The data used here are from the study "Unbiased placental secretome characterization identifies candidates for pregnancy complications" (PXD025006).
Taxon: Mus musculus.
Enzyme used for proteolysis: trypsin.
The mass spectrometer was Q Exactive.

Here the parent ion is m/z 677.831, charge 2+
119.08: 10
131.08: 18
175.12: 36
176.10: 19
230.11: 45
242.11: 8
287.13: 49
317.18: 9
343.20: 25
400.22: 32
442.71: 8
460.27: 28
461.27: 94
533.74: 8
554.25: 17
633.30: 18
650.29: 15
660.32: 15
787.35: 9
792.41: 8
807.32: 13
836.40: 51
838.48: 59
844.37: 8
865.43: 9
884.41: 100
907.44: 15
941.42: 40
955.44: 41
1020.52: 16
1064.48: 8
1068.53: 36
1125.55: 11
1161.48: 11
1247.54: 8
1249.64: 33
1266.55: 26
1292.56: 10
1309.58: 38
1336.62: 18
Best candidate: (+57.02)-TQLAPHSEQMR, weak
Measured neutral mass: 1353.647 Da
Annotation: y1 (175.12); y5 (650.29); y6 (787.35); y7 (884.41); y7^2 (442.71); y8 (955.44); y9 (1068.53); b2 (287.13); b3 (400.22); b7 (792.41); a1 (131.08)